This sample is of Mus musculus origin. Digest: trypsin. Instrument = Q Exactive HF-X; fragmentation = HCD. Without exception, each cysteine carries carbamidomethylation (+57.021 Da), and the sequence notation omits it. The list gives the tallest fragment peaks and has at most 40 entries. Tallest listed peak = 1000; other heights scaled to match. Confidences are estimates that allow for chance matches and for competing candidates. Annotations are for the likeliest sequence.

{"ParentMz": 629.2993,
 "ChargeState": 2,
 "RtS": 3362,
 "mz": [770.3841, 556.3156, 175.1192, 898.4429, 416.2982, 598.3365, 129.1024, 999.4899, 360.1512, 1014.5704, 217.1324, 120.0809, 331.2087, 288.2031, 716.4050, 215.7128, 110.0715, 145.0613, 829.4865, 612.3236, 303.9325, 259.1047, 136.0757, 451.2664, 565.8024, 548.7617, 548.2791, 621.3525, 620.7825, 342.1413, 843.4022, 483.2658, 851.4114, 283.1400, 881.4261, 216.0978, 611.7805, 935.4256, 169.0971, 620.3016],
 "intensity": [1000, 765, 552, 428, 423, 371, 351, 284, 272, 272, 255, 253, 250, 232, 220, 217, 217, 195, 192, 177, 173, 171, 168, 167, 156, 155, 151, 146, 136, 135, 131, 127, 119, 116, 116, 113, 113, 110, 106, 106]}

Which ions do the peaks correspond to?
y1 = 175.1192, y2 = 288.2031, y3 = 451.2664, y4 = 598.3365, y6 = 770.3841, y7 = 898.4429, y8 = 999.4899, b2 = 145.0613, b3 = 259.1047, b4 = 360.1512, y9-NH3^2+ = 548.7617, b4-H2O = 342.1413, precursor-NH3^2+ = 620.7825, int(NT) = 216.0978, imm F = 120.0809, imm Y = 136.0757

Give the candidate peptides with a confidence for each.
SGNTQGDFYIR
Chance of being right: 99%
Runners-up: -
Likely co-fragmented peptide: FPGQLNADLRK, 2+, precursor 629.85. Ions: y3 = 416.2982, y6 = 716.4050, y7 = 829.4865, b8 = 843.4022, y9 = 1014.5704